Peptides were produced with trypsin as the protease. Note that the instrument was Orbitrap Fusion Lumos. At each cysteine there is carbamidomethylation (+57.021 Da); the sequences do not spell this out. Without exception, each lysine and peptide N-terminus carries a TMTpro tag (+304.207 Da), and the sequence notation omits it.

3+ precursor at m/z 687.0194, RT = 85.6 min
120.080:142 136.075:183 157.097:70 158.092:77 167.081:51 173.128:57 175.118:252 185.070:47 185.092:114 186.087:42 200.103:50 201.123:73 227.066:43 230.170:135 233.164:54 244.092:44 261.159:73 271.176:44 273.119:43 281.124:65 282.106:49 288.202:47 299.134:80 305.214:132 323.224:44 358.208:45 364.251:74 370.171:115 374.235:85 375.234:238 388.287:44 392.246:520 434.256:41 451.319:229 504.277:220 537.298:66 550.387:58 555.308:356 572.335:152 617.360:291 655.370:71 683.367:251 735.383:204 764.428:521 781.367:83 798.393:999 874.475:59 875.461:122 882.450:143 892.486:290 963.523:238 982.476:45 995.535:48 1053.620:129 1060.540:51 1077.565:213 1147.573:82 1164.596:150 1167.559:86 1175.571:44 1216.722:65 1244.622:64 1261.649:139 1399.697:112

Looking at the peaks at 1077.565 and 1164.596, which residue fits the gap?
Gap of 87.031 observed, consistent with residue mass 87.032 for serine (S).

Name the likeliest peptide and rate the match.
SYQDPSNAQFLESIR
Chance of being right: 99%

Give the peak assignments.
immonium F 120.080, immonium Y 136.075, internal-PS-CO 157.097, y_1-NH3 158.092, internal-PS-H2O 167.081, internal-SI-CO 173.128, y_1 175.118, internal-PS 185.092, internal-NA 186.087, internal-AQ 200.103, internal-SI 201.123, internal-FL-CO 233.164, internal-QD 244.092, internal-FL 261.159, y_2-NH3 271.176, internal-SNA 273.119, internal-PSN-H2O 281.124, y_2 288.202, internal-PSN 299.134, tag ion 305.214, y_3-NH3 358.208, a_1 364.251, internal-PSNA 370.171, y_3 375.234, b_1 392.246, y_4 504.277, b_2-H2O 537.298, b_2 555.308, y_5 617.360, a_3 655.370, b_3 683.367, y_6 764.428, b_4-NH3 781.367, b_4 798.393, y_7-H2O 874.475, y_7-NH3 875.461, y_7 892.486, y_8 963.523, b_6 982.476, y_9-NH3 1060.540, y_9 1077.565, y_10-NH3 1147.573, y_10 1164.596, b_8 1167.559, y_11-NH3 1244.622, y_11 1261.649

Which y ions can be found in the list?
y1, y2, y3, y4, y5, y6, y7, y8, y9, y10 and y11.

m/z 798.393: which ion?
mz=798.393; ion=b_4; description=the first 4 residues (SYQD), charge 1+

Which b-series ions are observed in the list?
b1, b2, b3, b4, b6 and b8.